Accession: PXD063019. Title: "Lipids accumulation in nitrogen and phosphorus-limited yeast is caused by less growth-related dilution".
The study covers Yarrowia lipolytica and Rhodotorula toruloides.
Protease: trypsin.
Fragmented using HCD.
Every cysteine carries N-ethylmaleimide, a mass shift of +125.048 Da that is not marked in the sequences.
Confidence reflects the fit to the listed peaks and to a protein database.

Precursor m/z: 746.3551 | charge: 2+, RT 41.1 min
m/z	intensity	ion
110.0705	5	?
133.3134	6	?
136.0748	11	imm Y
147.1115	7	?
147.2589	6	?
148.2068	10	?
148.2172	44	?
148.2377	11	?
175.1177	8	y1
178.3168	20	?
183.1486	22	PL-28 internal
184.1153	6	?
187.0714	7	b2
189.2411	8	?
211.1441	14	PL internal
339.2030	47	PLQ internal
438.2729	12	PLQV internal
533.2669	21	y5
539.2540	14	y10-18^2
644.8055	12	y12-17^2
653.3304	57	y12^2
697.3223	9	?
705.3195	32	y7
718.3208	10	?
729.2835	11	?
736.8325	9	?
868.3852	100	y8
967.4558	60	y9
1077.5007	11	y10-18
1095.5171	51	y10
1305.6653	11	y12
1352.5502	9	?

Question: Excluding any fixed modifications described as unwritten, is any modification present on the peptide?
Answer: No modifications to list.

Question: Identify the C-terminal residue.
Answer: That is arginine (R).

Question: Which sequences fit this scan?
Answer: GEPLQVYGDGEATR
Chance of being right: 0.99

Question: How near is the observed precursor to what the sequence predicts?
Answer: Theoretical m/z = 746.3573, thus error = -3.0 ppm.

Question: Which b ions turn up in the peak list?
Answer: b2.